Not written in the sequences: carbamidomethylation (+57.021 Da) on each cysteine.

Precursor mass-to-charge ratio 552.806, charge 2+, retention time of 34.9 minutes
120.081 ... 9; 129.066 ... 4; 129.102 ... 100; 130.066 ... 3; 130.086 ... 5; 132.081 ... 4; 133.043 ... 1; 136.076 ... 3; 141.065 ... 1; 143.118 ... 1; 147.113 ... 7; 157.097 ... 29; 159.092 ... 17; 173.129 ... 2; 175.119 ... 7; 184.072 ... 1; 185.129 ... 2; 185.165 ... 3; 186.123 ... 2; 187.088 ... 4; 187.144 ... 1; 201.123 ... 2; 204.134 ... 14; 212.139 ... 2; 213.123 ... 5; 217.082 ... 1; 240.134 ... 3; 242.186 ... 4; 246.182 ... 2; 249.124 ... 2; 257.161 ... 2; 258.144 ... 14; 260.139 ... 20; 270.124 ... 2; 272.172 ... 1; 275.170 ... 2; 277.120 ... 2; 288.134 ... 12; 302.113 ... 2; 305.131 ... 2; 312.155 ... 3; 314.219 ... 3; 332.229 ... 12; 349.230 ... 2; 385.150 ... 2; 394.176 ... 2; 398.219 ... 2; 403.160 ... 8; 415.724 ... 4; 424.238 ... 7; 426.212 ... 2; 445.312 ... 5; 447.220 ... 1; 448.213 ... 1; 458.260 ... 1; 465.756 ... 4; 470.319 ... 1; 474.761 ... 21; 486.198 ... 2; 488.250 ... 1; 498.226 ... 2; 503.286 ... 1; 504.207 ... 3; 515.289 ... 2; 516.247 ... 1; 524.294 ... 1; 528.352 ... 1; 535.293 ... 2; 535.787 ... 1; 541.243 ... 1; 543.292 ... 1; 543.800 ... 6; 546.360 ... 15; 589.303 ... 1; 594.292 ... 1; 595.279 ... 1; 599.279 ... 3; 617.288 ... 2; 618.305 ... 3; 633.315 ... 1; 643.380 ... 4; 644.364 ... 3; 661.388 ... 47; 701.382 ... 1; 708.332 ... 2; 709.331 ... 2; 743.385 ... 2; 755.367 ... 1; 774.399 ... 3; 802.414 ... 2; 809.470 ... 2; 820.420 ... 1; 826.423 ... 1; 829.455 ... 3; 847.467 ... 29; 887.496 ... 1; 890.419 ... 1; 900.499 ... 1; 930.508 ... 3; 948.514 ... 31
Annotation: 129.102: a2; 661.388: y6; 948.514: y8; 847.467: y7; 157.097: b2; 474.761: y8++; 260.139: TW-CO internal; 159.092: immonium W; 546.360: y5; 258.144: b3; 204.134: y2; 288.134: TW internal; 332.229: y3; 403.160: TWD internal; 147.113: y1; 424.238: y7++; 543.800: precursor-H2O++; 130.086: y1-NH3; 445.312: y4; 643.380: y6-H2O; 415.724: y7-NH3++; 465.756: y8-H2O++; 242.186: LK internal; 240.134: b3-H2O; 504.207: TWDT internal; 644.364: y6-NH3; 829.455: y7-H2O; 930.508: y8-H2O; 314.219: y3-H2O; 515.289: y9-H2O++; 186.123: y2-H2O; 426.212: b4-H2O; 385.150: TWD-H2O internal; 302.113: WD internal; 201.123: VT internal; 173.129: VT-CO internal; 270.124: TW-H2O internal; 524.294: y9++; 755.367: b7-H2O; 458.260: DTLK internal; 516.247: WDTL internal; 541.243: b5-H2O; 528.352: y5-H2O; 217.082: DT internal
Top hit: GVTWDTLKGK (0.99)
Elemental formula: C50H81N13O15
Explained intensity: 79%
Cleavages seen: 9 of 9
Precursor neutral mass: 1103.597 Da
Specificity: one end was not made by the enzyme
Residues the ladder does not order: none

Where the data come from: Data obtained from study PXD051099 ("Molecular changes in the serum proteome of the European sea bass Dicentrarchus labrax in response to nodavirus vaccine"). The sample under study is from Dicentrarchus labrax. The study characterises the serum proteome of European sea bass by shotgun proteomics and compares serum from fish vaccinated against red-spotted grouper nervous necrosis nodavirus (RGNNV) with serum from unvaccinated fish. Recorded for this sample: material: blood serum. Proteins were subjected to digestion with trypsin. The instrument used was Orbitrap Exploris 480.